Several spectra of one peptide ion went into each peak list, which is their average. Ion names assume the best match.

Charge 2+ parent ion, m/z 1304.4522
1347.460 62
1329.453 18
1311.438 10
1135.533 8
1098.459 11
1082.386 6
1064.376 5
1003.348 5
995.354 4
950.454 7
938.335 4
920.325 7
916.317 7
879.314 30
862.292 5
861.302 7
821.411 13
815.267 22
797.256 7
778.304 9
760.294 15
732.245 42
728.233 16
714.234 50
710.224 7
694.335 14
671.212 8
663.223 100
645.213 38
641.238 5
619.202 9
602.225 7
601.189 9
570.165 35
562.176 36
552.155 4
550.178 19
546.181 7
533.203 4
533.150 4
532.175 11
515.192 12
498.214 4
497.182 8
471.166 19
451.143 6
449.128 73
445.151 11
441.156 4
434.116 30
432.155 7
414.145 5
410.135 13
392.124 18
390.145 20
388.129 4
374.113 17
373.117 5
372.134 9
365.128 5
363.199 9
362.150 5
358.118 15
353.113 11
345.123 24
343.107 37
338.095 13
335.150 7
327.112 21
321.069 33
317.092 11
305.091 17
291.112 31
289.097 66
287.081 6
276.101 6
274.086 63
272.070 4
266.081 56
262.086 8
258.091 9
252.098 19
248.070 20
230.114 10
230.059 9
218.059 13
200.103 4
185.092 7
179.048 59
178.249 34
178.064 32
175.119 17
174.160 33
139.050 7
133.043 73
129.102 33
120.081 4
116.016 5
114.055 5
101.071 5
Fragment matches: y1 +C[Carbamidomethyl] 179.048; y2 +S 266.081; y3 +S 353.113; y4 +G 410.135; y5 +C[Carbamidomethyl] 570.165; y6 +T 671.212; y7 +G 728.233; y8 +S 815.267; y9 +T 916.317; y10 +S 1003.348; y13 +PSC[Carbamidomethyl] 1347.460; b1 +[Acetyl]-A 114.055; b2 +C[Carbamidomethyl] 274.086; b3 +C[Carbamidomethyl] 434.116; b4 +Q 562.176; b5 +T 663.223; y2-H2O 248.070; y4-H2O 392.124; y5-H2O 552.155; y7-H2O 710.224; y8-H2O 797.256; y13-H2O 1329.453; b5-H2O 645.213; b6-H2O 732.245; b7-H2O 879.314; internal-C[Carbamidomethyl]GS-H2O 287.081; internal-C[Carbamidomethyl]GS 305.091; internal-PSC[Carbamidomethyl]-H2O 327.112; internal-PSC[Carbamidomethyl] 345.123; internal-FC[Carbamidomethyl]G 365.128; internal-C[Carbamidomethyl]QT-H2O 372.134; internal-C[Carbamidomethyl]QT 390.145; internal-PSC[Carbamidomethyl]S 432.155; internal-C[Carbamidomethyl]C[Carbamidomethyl]Q 449.128; internal-PSC[Carbamidomethyl]ST 533.203; internal-C[Carbamidomethyl]C[Carbamidomethyl]QT 550.178; immonium Q 101.071; immonium F 120.081; immonium C(cam) 133.043
Best match: [Acetyl]-AC[Carbamidomethyl]C[Carbamidomethyl]QTSFC[Carbamidomethyl]GFPSC[Carbamidomethyl]STSGTC[Carbamidomethyl]GSSC[Carbamidomethyl]
Certainty: 0.99
Molecular formula: C99H150N30O41S6 | Calculated mass: 2606.8899 Da | Cleavages seen: 16 of 22

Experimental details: Organism: Homo sapiens. Note that fragmentation was by HCD.